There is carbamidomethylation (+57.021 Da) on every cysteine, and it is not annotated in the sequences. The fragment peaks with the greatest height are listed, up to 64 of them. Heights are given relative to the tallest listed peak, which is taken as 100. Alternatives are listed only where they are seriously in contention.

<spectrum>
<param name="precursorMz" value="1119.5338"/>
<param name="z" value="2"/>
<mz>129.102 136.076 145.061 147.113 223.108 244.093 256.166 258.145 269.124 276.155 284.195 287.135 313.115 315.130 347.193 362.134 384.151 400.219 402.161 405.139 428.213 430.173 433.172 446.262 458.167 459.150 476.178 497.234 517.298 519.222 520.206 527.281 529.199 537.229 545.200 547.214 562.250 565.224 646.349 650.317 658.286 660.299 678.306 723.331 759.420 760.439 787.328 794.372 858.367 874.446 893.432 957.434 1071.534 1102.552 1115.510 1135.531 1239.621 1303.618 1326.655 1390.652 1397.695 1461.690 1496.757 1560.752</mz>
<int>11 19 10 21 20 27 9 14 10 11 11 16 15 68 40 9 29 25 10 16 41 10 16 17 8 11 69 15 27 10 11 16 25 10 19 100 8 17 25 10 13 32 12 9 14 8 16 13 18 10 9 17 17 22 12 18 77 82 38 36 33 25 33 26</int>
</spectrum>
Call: SYN(+0.98)GAAIVASPAGGM(+15.99)DIEAVAEK
Chance of being right: 0.95
Elemental formula: C95H152N24O36S; Monoisotopic mass: 2237.0522 Da; Error: +0.4 ppm; Matched intensity: 70%; Backbone bonds with an ion: 13 of 22; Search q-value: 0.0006; Observed mass: 2237.053 Da; Order not fixed by the main ion series: S1-A6, P11-A12, G13-M15, I17-E18
Peak assignments:
* 129.102 = y1-H2O
* 136.076 = immonium Y
* 147.113 = y1
* 223.108 = a2
* 244.093 = int(N(+0.98)GA)
* 256.166 = int(AAI)
* 258.145 = y2-H2O
* 276.155 = y2
* 284.195 = int(AIV)
* 315.130 = int(N(+0.98)GAA)
* 347.193 = y3
* 405.139 = b4-H2O
* 430.173 = int(PAGGM(+15.99))
* 433.172 = int(GM(+15.99)DI)
* 446.262 = y4
* 476.178 = b5-H2O
* 517.298 = y5
* 537.229 = a6
* 545.200 = int(PAGGM(+15.99)D)
* 547.214 = b6-H2O
* 565.224 = b6
* 650.317 = a7
* 660.299 = b7-H2O
* 678.306 = b7
* 759.420 = y7
* 874.446 = y8
* 1071.534 = y11-CH4SO
* 1135.531 = y11
* 1239.621 = y13-CH4SO
* 1303.618 = y13
* 1326.655 = y14-CH4SO
* 1390.652 = y14
* 1397.695 = y15-CH4SO
* 1461.690 = y15
* 1496.757 = y16-CH4SO
* 1560.752 = y16

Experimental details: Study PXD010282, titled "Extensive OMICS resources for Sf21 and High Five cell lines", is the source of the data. The study's record names Spodoptera frugiperda and Trichoplusia ni. Protease: trypsin. Charge deconvolution was applied to those fragments whose charge was readable.